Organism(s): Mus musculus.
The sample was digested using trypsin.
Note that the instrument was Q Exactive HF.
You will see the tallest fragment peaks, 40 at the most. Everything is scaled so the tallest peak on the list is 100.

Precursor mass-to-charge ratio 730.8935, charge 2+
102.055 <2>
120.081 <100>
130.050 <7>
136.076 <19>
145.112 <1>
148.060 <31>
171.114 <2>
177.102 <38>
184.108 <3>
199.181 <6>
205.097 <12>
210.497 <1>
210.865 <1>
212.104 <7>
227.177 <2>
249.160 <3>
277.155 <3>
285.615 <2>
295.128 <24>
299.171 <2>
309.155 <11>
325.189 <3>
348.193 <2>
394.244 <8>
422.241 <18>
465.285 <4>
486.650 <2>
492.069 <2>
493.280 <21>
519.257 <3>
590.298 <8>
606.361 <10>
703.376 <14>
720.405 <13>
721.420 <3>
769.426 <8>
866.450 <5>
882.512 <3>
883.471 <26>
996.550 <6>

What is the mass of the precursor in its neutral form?
That works out to 1459.772 Da: (m/z − 1.00728) × 2.

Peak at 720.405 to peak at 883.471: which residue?
The residue mass of tyrosine (Y) is 163.063, which matches the gap of 163.066.

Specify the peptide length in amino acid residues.
The peptide has 13 residues.

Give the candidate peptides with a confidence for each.
NPPNLALYLLGFE
Estimated confidence: firm

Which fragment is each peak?
120.08 [imm. F]; 177.10 [internal GF-CO]; 148.06 [y1]; 883.47 [b8]; 295.13 [y2]; 493.28 [internal PPNLA]; 136.08 [imm. Y]; 422.24 [internal PPNL]; 703.38 [b7-NH3]; 720.41 [b7]; 205.10 [internal GF]; 309.16 [b3]; 606.36 [internal PPNLAL]; 590.30 [b6-NH3]; 130.05 [y1-H2O]; 212.10 [b2]; 996.55 [b9]; 199.18 [internal LL-CO]; 866.45 [b8-NH3]; 277.16 [internal LY]; 184.11 [a2]; 249.16 [internal LY-CO]; 325.19 [internal PNL]; 519.26 [b5-NH3]; 102.06 [imm. E]; 299.17 [internal NLA]; 227.18 [internal LL]; 348.19 [internal ALY]; 171.11 [internal LG]

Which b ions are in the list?
b2, b3, b7, b8 and b9.

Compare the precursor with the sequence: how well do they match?
The deviation from the calculated m/z of 730.8928 is +0.9 ppm.

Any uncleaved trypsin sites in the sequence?
None.